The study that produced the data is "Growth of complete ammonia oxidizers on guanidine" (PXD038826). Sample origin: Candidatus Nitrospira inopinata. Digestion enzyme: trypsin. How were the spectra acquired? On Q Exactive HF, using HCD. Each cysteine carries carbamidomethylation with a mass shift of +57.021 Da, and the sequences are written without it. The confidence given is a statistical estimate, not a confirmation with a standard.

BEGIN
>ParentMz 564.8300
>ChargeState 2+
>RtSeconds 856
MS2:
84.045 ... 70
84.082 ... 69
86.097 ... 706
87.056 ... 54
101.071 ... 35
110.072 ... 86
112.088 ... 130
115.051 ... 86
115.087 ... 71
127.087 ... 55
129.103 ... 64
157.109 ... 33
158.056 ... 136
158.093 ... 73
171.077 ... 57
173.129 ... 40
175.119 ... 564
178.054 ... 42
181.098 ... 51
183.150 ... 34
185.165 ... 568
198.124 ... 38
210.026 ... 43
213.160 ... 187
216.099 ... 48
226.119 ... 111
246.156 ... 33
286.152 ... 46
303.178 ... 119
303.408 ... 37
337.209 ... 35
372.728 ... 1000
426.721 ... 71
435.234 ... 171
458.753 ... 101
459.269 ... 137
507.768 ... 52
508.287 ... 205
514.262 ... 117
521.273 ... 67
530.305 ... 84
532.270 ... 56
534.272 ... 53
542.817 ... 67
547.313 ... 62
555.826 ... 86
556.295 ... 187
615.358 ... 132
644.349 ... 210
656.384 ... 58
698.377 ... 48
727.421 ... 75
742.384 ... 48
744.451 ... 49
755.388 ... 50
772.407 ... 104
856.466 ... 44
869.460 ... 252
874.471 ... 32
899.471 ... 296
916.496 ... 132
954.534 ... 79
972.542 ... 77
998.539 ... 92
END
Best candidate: IVGDATQLRR (secure)
Chemical formula: C47H85N17O15
Theoretical neutral mass: 1127.6411 Da
Mass error: +3.8 ppm
Explained intensity: 57%
Cleavages seen: 5 of 9
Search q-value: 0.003
Source protein: Cyclophilin TM1367-like domain-containing protein (NITINOP_2808, A0A0S4KZI2)
Species: Candidatus Nitrospira
Order taken from the database: G3-D4, T6-R9
Assignments: 175.119 (y1+) | 337.209 (y5++) | 744.451 (y6+) | 372.728 (y6++) | 916.496 (y8+) | 458.753 (y8++) | 508.287 (y9++) | 213.160 (b2+) | 954.534 (b9+) | 157.109 (y1-H2O+) | 158.093 (y1-NH3+) | 656.384 (y5-NH3+) | 727.421 (y6-NH3+) | 899.471 (y8-NH3+) | 998.539 (y9-NH3+) | 185.165 (a2+) | 555.826 (precursor-H2O++) | 84.045 (imm(Q-NH3)) | 86.097 (imm(L/I)) | 101.071 (imm(Q)) | 112.088 (imm(R-NH3))